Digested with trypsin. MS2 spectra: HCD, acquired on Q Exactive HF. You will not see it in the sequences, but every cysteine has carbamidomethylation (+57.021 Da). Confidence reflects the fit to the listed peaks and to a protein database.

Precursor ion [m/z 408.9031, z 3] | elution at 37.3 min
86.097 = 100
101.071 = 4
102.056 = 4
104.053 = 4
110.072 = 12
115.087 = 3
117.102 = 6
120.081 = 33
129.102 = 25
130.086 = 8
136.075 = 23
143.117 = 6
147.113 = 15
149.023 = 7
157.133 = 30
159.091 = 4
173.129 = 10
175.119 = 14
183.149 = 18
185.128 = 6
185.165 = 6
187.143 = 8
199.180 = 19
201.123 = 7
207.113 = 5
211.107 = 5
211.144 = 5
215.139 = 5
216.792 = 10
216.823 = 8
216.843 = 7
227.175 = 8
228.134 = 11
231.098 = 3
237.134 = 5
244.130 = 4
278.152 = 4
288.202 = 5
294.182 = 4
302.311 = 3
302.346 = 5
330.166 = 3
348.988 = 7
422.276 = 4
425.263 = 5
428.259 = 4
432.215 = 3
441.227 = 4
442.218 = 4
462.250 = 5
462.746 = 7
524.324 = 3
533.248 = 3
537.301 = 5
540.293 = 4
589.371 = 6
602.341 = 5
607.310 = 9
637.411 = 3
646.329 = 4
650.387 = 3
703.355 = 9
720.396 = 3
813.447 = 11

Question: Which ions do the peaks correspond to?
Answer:
  86.097 imm L/I
  101.071 imm Q
  120.081 imm F
  129.102 y_1-H2O+
  130.086 y_1-NH3+
  136.075 imm Y
  147.113 y_1+
  157.133 a_2+
  185.128 b_2+
  228.134 internal VQ
  244.130 internal DK
  294.182 y_2+
  422.276 y_3+
  462.250 y_7-H2O++
  462.746 y_7-NH3++
  537.301 y_4+
  650.387 y_5+
  813.447 y_6+

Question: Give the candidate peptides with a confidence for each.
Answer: ALVQYIDKFK
How sure: almost certain